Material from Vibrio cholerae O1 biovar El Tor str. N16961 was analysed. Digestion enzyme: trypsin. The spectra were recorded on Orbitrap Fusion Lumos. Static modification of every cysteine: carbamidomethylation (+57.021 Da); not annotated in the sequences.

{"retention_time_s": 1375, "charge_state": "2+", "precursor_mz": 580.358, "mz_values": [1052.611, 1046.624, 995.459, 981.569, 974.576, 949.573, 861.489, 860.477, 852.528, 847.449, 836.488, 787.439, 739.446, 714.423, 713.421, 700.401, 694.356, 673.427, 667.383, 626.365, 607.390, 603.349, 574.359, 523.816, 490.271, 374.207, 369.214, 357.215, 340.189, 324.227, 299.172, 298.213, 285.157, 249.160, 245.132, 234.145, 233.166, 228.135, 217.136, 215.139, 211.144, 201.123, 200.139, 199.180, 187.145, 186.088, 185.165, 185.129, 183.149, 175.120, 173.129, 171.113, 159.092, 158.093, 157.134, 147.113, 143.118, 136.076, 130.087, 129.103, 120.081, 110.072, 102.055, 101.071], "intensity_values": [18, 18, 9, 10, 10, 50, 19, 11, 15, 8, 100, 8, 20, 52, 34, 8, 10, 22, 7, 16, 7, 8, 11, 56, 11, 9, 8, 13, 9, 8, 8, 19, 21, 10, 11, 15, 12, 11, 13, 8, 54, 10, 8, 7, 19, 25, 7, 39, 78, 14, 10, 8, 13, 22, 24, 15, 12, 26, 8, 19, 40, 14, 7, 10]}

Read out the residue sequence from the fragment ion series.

The precursor is at m/z 580.358, its charge is 2+, and its neutral mass is 1158.701 Da.

y ions, from the C-terminus, starting at water plus a proton (19.018):
y1 147.113: +128.095 = K
y2 234.145: +87.032 = S
y(n) 574.359: +340.214 = an unread stretch
y(n) 673.427: +99.068 = V
y(n) 836.488: +163.061 = Y
y(n) 949.573: +113.085 = L/I
y(n) 1046.624: +97.051 = P
From the final y ion to the full peptide (MH+): 113.08 = L/I

From a start of one proton (1.007), the b ions read from the N-terminal end:
b2 211.144: +210.137 = possibly L/I + P (order not shown)
b3 324.227: +113.083 = L/I
b(n) 700.401: +376.174 = an unread stretch

The complement of y 574.359 lies 114.04 from b 700.401: N
The complement of y 234.145 lies 226.17 from b 700.401: tentatively L/I + L/I

Reading, N- to C-terminus: LPLYVN(226.17 Da)SK (unresolved stretches are given as masses). L stands for leucine or isoleucine, which have the same mass.

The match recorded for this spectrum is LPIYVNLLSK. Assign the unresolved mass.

LL accounts for the 226.17 gap (calc. 226.168).
The peptide's calculated mass is 1158.701 Da.

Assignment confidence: almost certain
Fragment assignments:
| m/z | ion |
|---|---|
| 129.10 | y1-H2O |
| 130.09 | y1-NH3 |
| 136.08 | imm Y |
| 147.11 | y1 |
| 183.15 | a2 |
| 211.14 | b2 |
| 234.15 | y2 |
| 324.23 | b3 |
| 374.21 | int. PIY |
| 523.82 | y9(2+) |
| 574.36 | y5 |
| 673.43 | y6 |
| 700.40 | b6 |
| 836.49 | y7 |
| 949.57 | y8 |
| 1046.62 | y9 |